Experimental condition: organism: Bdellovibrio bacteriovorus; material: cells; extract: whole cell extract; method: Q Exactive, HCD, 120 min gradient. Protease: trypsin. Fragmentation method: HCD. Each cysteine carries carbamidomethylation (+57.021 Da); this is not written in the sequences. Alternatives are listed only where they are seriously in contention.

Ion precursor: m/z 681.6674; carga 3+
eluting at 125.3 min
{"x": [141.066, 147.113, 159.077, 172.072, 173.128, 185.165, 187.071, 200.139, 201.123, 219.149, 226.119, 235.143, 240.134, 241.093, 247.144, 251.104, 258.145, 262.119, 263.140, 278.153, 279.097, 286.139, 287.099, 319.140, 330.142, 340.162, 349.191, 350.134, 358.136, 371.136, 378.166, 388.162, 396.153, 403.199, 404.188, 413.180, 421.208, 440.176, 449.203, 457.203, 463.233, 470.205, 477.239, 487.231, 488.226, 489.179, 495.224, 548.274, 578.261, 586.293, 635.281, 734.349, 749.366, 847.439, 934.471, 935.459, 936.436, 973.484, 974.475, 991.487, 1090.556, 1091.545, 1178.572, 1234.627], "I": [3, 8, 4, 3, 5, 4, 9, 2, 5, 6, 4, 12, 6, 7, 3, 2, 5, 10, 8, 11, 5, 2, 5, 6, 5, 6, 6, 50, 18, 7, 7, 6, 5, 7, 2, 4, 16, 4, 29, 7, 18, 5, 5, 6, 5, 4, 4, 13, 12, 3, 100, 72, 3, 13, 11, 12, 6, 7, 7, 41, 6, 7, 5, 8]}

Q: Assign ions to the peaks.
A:
* 147.113 = y1
* 278.153 = y2
* 349.191 = y3
* 463.233 = y4
* 578.261 = y5
* 635.281 = y6
* 734.349 = y7
* 847.439 = y8
* 934.471 = y9
* 991.487 = y10
* 1090.556 = y11
* 187.071 = b2
* 350.134 = b3
* 449.203 = b4
* 548.274 = b5
* 973.484 = y10-H2O
* 159.077 = a2
* 421.208 = a4
* 172.072 = internal NG
* 173.128 = internal SL-CO
* 201.123 = internal SL
* 219.149 = internal VF-CO
* 235.143 = internal YV-CO
* 240.134 = internal GSL-H2O
* 247.144 = internal VF
* 251.104 = internal DY-CO
* 258.145 = internal GSL
* 262.119 = internal FN
* 263.140 = internal YV
* 279.097 = internal DY
* 287.099 = internal GDN
* 319.140 = internal FNG
* 358.136 = internal GDNA
* 378.166 = internal DYV

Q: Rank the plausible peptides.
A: ADYVVFNGSVGSLVGDNAMK - very high, 99%

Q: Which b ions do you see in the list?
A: b2, b3, b4 and b5.

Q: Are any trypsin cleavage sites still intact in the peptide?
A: Missed cleavages: none.

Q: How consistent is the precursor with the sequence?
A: The calculated value is m/z 681.6666, and the resulting error is +1.2 ppm.